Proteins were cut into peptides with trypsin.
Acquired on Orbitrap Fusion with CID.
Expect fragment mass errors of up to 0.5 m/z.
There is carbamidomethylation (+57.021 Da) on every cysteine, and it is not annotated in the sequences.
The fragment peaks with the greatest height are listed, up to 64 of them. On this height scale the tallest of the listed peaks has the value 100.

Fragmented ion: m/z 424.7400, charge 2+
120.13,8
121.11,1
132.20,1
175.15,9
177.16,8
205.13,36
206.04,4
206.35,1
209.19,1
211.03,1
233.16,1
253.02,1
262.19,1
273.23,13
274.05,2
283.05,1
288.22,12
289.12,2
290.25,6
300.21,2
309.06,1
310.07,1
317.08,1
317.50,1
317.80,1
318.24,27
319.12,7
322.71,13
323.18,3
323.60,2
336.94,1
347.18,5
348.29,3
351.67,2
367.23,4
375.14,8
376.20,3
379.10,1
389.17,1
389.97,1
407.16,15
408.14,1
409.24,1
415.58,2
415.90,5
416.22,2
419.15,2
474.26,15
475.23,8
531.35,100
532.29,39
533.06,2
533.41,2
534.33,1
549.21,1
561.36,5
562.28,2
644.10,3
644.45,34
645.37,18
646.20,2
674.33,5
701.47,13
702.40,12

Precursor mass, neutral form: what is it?
Multiplying (m/z − 1.00728) by 2 gives a neutral mass of 847.465 Da.

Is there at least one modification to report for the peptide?
No, none.

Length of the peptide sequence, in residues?
It contains 7 residues.

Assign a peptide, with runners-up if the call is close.
FGIGWLR, 99%

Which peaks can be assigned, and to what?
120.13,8 unassigned
121.11,1 unassigned
132.20,1 unassigned
175.15,9 y1
177.16,8 a2
205.13,36 b2
206.04,4 unassigned
206.35,1 unassigned
209.19,1 unassigned
211.03,1 unassigned
233.16,1 unassigned
253.02,1 unassigned
262.19,1 unassigned
273.23,13 unassigned
274.05,2 unassigned
283.05,1 unassigned
288.22,12 y2
289.12,2 unassigned
290.25,6 a3
300.21,2 unassigned
309.06,1 unassigned
310.07,1 unassigned
317.08,1 unassigned
317.50,1 unassigned
317.80,1 unassigned
318.24,27 b3
319.12,7 unassigned
322.71,13 y5++
323.18,3 unassigned
323.60,2 unassigned
336.94,1 unassigned
347.18,5 a4
348.29,3 unassigned
351.67,2 unassigned
367.23,4 unassigned
375.14,8 b4
376.20,3 unassigned
379.10,1 unassigned
389.17,1 unassigned
389.97,1 unassigned
407.16,15 unassigned
408.14,1 unassigned
409.24,1 unassigned
415.58,2 unassigned
415.90,5 precursor-H2O++
416.22,2 unassigned
419.15,2 unassigned
474.26,15 y3
475.23,8 unassigned
531.35,100 y4
532.29,39 y4 M+1
533.06,2 unassigned
533.41,2 unassigned
534.33,1 unassigned
549.21,1 unassigned
561.36,5 b5
562.28,2 b5 M+1
644.10,3 unassigned
644.45,34 y5
645.37,18 y5 M+1
646.20,2 unassigned
674.33,5 b6
701.47,13 y6
702.40,12 unassigned

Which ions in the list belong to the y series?
y1, y2, y3, y4, y5 and y6.

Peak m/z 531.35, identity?
m/z: 531.35 | Ion: y4 | Description: the last 4 residues (GWLR), charge 1+

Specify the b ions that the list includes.
b2, b3, b4, b5 and b6.